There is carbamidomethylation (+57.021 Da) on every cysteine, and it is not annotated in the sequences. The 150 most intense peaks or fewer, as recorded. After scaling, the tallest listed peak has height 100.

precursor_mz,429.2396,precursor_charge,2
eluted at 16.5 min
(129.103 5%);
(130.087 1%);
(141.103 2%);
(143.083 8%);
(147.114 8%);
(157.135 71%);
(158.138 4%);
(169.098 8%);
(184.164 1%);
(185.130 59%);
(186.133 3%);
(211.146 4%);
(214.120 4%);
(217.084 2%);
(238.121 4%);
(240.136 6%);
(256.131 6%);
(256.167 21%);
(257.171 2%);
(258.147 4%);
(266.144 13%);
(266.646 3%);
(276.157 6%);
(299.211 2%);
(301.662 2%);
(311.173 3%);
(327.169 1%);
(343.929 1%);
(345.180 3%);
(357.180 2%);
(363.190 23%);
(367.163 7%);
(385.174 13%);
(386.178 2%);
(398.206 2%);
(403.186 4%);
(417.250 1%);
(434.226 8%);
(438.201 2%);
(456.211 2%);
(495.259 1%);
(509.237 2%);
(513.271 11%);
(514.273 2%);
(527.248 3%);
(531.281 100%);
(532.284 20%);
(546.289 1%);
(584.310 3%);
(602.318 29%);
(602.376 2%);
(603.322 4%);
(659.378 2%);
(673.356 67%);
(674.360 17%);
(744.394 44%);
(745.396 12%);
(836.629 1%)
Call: LAAAPASEK
ID confidence: near certain
Modifications: none
Molecular formula: C37H64N10O13
Calculated monoisotopic mass: 856.4654 Da
Error: -0.9 ppm
Intensity explained: 93%
Bonds covered: 8 of 8
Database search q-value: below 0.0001
Protein match: BAG domain-containing protein Samui isoform X1 (LOC113494748, A0A7E5VL35)
Location: 555-563
Organism: Trichoplusia ni
Measured neutral mass: 856.465 Da
What each peak is:
y_1-H2O: 129.103
y_1-NH3: 130.087
AP-CO internal: 141.103
AA internal: 143.083
y_1: 147.114
a_2: 157.135
a_2 iso1: 158.138
AP internal: 169.098
b_2: 185.130
b_2 iso1: 186.133
AAA internal: 214.120
SE internal: 217.084
PAS-H2O internal: 238.121
AAP internal: 240.136
PAS internal: 256.131
b_3: 256.167
b_3 iso1: 257.171
y_2-H2O: 258.147
y_5++: 266.144
y_5++ iso1: 266.646
y_2: 276.157
y_6++: 301.662
AAAP internal: 311.173
APAS internal: 327.169
y_3-H2O: 345.180
y_3: 363.190
PASE internal: 385.174
PASE internal iso1: 386.178
y_4: 434.226
y_5-H2O: 513.271
y_5-H2O iso1: 514.273
y_5: 531.281
y_5 iso1: 532.284
y_6-H2O: 584.310
y_6: 602.318
y_6 iso1: 603.322
y_7: 673.356
y_7 iso1: 674.360
y_8: 744.394
y_8 iso1: 745.396

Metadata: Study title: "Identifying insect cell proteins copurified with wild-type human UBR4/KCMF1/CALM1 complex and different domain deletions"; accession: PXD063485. Origin (species): Trichoplusia ni. Sample details: strain: High Five cells; material: purified recombinant human UBR4/KCMF1/CALM1 complex with copurified insect proteins; extract: HisTrap affinity and size-exclusion purification. The digestion used trypsin. Instrument: Orbitrap Exploris 480; fragmentation: HCD.